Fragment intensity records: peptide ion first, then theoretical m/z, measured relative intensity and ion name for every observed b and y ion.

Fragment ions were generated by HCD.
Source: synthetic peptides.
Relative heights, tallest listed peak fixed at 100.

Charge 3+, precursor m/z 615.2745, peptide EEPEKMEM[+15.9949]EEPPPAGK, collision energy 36
147.113 | 6 <y1>
204.134 | 13 <y2>
235.142 | 1 <y5^2>
259.092 | 9 <b2>
275.171 | 5 <y3>
283.668 | 17 <y6^2>
372.224 | 34 <y4>
469.277 | 56 <y5>
486.229 | 5 <y9^2>
510.704 | 6 <b8^2>
566.330 | 100 <y6>
680.318 | 6 <y12^2>
695.372 | 3 <y7>
744.839 | 1 <y13^2>
793.365 | 8 <y14^2>
824.415 | 4 <y8>
873.366 | 1 <b7>
1020.401 | 9 <b8>
1231.533 | 1 <y11>

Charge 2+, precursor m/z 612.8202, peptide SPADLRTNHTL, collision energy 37
132.102 | 13 <y1>
185.092 | 60 <b2>
233.150 | 47 <y2>
256.129 | 22 <b3>
371.156 | 26 <b4>
496.749 | 39 <b9^2>
547.273 | 36 <b10^2>
569.304 | 24 <y10^2>
741.389 | 21 <b7>
854.484 | 35 <y7>
855.432 | 100 <b8>
969.511 | 27 <y8>
992.491 | 25 <b9>
1040.548 | 49 <y9>

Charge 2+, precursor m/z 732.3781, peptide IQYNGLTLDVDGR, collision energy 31
175.119 | 3 <y1>
232.140 | 36 <y2>
242.150 | 57 <b2>
347.167 | 7 <y3>
405.213 | 6 <b3>
446.236 | 19 <y4>
561.263 | 15 <y5>
576.278 | 3 <b5>
674.347 | 18 <y6>
775.394 | 49 <y7>
888.479 | 10 <y8>
945.500 | 34 <y9>
1059.543 | 40 <y10>
1222.606 | 100 <y11>

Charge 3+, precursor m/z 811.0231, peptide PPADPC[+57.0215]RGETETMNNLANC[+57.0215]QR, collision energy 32
175.119 | 8 <y1>
195.113 | 5 <b2>
266.150 | 3 <b3>
303.178 | 2 <y2>
381.177 | 37 <b4>
463.208 | 5 <y3>
490.716 | 2 <b9^2>
577.251 | 15 <y4>
605.761 | 6 <b11^2>
648.288 | 40 <y5>
656.285 | 8 <b12^2>
721.806 | 3 <b13^2>
761.372 | 14 <y6>
778.827 | 8 <b14^2>
835.849 | 9 <b15^2>
875.415 | 16 <y7>
892.391 | 3 <b16^2>
897.404 | 2 <y15^2>
927.909 | 2 <b17^2>
977.420 | 2 <y16^2>
980.425 | 5 <b9>
989.458 | 18 <y8>
1025.946 | 100 <y17^2>
1083.460 | 7 <y18^2>
1118.978 | 10 <y19^2>
1120.499 | 7 <y9>
1167.505 | 43 <y20^2>
1210.516 | 1 <b11>
1221.546 | 7 <y10>
1311.563 | 1 <b12>
1350.589 | 1 <y11>
1451.637 | 3 <y12>
1637.701 | 3 <y14>

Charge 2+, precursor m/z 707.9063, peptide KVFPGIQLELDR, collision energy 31
175.119 | 9 <y1>
228.171 | 5 <b2>
375.239 | 20 <b3>
403.230 | 4 <y3>
520.790 | 31 <y9^2>
532.273 | 3 <y4>
594.325 | 39 <y10^2>
642.397 | 1 <b6>
645.357 | 5 <y5>
773.415 | 12 <y6>
886.499 | 4 <y7>
943.521 | 14 <y8>
1012.583 | 1 <b9>
1040.573 | 100 <y9>
1187.642 | 33 <y10>
1240.694 | 2 <b11>
1286.710 | 11 <y11>

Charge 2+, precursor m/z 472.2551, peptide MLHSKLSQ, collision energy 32
147.076 | 37 <y1>
234.108 | 23 <y2>
245.132 | 7 <b2>
347.193 | 4 <y3>
350.193 | 100 <y6^2>
382.191 | 21 <b3>
406.735 | 17 <y7^2>
469.223 | 8 <b4>
475.287 | 14 <y4>
562.320 | 38 <y5>
597.318 | 7 <b5>
699.378 | 51 <y6>
710.402 | 6 <b6>
797.434 | 5 <b7>
812.462 | 6 <y7>

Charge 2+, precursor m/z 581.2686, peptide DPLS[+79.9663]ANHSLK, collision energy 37
147.113 | 100 <y1>
213.087 | 95 <b2>
260.197 | 26 <y2>
326.171 | 20 <b3>
347.229 | 49 <y3>
408.158 | 7 <b7^2>
484.288 | 33 <y4>
523.755 | 20 <y9^2>
598.331 | 27 <y5>
669.368 | 29 <y6>
836.366 | 24 <y7>

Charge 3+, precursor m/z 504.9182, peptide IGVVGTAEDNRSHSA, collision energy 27
171.113 | 20 <b2>
177.087 | 4 <y2>
270.181 | 28 <b3>
314.146 | 2 <y3>
336.165 | 5 <y6^2>
369.250 | 4 <b4>
458.199 | 1 <y8^2>
493.718 | 8 <y9^2>
544.242 | 11 <y10^2>
572.753 | 100 <y11^2>
622.287 | 97 <y12^2>
671.322 | 4 <y6>
671.821 | 20 <y13^2>
700.332 | 82 <y14^2>
786.349 | 5 <y7>
915.391 | 5 <y8>
986.429 | 4 <y9>
1087.476 | 2 <y10>
1144.498 | 7 <y11>

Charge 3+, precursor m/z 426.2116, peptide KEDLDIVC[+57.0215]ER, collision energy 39
175.119 | 45 <y1>
258.145 | 11 <b2>
304.162 | 15 <y2>
373.172 | 19 <b3>
464.192 | 100 <y3>
486.256 | 10 <b4>
563.261 | 51 <y4>
601.283 | 39 <b5>
676.345 | 5 <y5>
714.367 | 7 <b6>

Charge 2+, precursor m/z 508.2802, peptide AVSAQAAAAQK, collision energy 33
147.113 | 10 <y1>
171.113 | 44 <b2>
258.145 | 24 <b3>
275.171 | 12 <y2>
329.182 | 3 <b4>
344.193 | 4 <y7^2>
346.208 | 23 <y3>
417.246 | 23 <y4>
488.283 | 32 <y5>
559.320 | 49 <y6>
670.352 | 26 <b8>
687.378 | 32 <y7>
741.389 | 3 <b9>
758.416 | 22 <y8>
845.448 | 100 <y9>